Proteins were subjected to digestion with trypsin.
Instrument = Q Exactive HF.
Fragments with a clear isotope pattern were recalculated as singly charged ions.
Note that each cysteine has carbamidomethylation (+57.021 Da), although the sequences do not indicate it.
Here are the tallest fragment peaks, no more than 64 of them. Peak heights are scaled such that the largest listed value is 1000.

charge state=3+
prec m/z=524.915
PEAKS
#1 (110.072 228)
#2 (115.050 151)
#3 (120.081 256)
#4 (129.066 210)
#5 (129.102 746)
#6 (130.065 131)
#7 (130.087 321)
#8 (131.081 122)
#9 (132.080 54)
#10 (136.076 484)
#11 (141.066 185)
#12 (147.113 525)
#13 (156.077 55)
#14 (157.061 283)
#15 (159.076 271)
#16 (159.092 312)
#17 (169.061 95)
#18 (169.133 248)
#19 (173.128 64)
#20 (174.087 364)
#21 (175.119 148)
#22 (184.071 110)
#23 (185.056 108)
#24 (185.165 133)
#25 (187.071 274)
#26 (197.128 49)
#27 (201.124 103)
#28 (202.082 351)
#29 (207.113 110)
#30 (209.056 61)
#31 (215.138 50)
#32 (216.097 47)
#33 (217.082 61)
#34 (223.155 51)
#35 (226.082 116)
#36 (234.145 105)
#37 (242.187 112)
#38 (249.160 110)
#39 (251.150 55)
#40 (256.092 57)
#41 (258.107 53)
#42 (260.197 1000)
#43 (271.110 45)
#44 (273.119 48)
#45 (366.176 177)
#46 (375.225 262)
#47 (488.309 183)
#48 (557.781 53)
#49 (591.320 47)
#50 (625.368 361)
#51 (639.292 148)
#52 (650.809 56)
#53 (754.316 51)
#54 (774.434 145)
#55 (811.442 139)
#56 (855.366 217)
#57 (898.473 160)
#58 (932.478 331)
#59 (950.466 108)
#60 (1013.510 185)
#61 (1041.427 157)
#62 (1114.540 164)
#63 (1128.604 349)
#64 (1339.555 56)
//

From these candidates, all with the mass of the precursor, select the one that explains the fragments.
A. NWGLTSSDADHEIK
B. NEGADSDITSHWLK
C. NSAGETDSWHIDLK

Selected: C, NSAGETDSWHIDLK. Matched b and y fragment ions: 2 for A, 2 for B and 13 for C.

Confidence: confident
Labelled peaks:
y2+ 260.197
y1-H2O+ 129.102
y1+ 147.113
a2+ 174.087
y5+ 625.368
b2+ 202.082
y1-NH3+ 130.087
imm(W) 159.092
internal GE 187.071
internal SA 159.076
y3+ 375.225
imm(H) 110.072
internal AG 129.066
internal SA-H2O 141.066
y8+ 1013.510
y4+ 488.309
internal HID 366.176
y9+ 1114.540
y7+ 898.473
y6+ 811.442
internal SA-CO 131.081
y2-H2O+ 242.187
b2-H2O+ 184.071
b2-NH3+ 185.056
internal GE-H2O 169.061
internal TD 217.082
b3-NH3+ 256.092
y11++ 650.809
internal HI 251.150
internal AGE 258.107
y9++ 557.781
internal HI-CO 223.155
b3+ 273.119
internal SAG 216.097